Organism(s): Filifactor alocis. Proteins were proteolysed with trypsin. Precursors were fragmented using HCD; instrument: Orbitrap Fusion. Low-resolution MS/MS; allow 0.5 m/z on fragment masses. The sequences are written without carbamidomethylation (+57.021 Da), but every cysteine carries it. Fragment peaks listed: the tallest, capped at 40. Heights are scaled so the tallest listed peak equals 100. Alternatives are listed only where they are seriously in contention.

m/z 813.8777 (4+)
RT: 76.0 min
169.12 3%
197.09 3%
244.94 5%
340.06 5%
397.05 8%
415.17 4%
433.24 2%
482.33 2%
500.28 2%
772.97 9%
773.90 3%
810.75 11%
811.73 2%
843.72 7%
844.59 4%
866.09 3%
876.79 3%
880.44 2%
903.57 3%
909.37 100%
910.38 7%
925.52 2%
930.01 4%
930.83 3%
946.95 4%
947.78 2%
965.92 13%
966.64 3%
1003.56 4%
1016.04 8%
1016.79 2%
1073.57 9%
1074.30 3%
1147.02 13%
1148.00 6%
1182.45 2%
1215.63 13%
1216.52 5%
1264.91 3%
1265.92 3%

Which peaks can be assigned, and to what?
244.94 [b2] | 340.06 [b3-H2O] | 397.05 [b4-H2O] | 415.17 [b4] | 772.97 [y12²⁺] | 810.75 [y20³⁺] | 866.09 [y14²⁺] | 876.79 [y22³⁺] | 909.37 [y23³⁺] | 930.01 [y15²⁺] | 946.95 [y24³⁺] | 965.92 [y25³⁺] | 1003.56 [y26³⁺] | 1016.04 [y17²⁺] | 1073.57 [y18²⁺] | 1147.02 [y19²⁺] | 1215.63 [y20²⁺] | 1264.91 [y21²⁺]

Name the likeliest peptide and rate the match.
EDLGIPVVHFDGDQADERNFSTEQYNTR (prob. 99%)

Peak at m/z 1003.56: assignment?
The signal at m/z 1003.56 is annotated y26³⁺: the last 26 residues (LGIPVVHFDGDQADERNFSTEQYNTR), charge 3+.

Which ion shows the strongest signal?
m/z 909.37 is identified as y23³⁺, representing the last 23 residues (PVVHFDGDQADERNFSTEQYNTR), charge 3+.

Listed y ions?
y12, y14, y15, y17, y18, y19, y20, y21, y22, y23, y24, y25 and y26.